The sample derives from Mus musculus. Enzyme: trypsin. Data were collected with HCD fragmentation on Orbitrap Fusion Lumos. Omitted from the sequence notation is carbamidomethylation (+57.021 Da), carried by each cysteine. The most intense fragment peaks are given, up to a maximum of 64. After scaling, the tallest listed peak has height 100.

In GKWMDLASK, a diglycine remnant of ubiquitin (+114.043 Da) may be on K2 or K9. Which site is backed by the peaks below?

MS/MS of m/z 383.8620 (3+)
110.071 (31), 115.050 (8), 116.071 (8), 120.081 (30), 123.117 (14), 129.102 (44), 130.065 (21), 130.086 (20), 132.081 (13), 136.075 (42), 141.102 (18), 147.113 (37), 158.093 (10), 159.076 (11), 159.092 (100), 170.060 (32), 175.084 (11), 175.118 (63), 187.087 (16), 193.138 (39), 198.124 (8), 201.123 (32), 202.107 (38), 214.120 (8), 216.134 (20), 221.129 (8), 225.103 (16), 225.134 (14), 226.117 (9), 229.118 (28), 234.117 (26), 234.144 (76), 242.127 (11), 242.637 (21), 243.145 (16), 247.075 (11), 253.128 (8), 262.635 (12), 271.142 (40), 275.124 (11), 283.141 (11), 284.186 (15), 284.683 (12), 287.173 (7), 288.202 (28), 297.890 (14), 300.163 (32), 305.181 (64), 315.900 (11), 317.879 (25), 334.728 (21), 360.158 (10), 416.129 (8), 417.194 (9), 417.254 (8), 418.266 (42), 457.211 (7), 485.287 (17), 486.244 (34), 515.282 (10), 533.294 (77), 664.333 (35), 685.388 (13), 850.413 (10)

The ions y2 at 234.144, y3 at 305.181 and y5 at 533.294 fit K2 and not K9. The site turns out to be K2: GK(+114.04)WMDLASK.

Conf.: 99%
Identified fragments: y1 +K at 147.113, y2 +S at 234.144, y3 +A at 305.181, y4 +L at 418.266, y5 +D at 533.294, y6 +M at 664.333, y7 +W at 850.413, b2 +GK(+114.04) at 300.163, b3 +W at 486.244, y1-H2O at 129.102, y1-NH3 at 130.086, y2-H2O at 216.134, y3-H2O at 287.173, y4-NH3++ at 201.123, y5-H2O at 515.282, y7-NH3++ at 417.194, b2-NH3 at 283.141, internal-AS at 159.076, internal-DL at 229.118, internal-MD at 247.075, internal-MDL at 360.158, W immonium at 159.092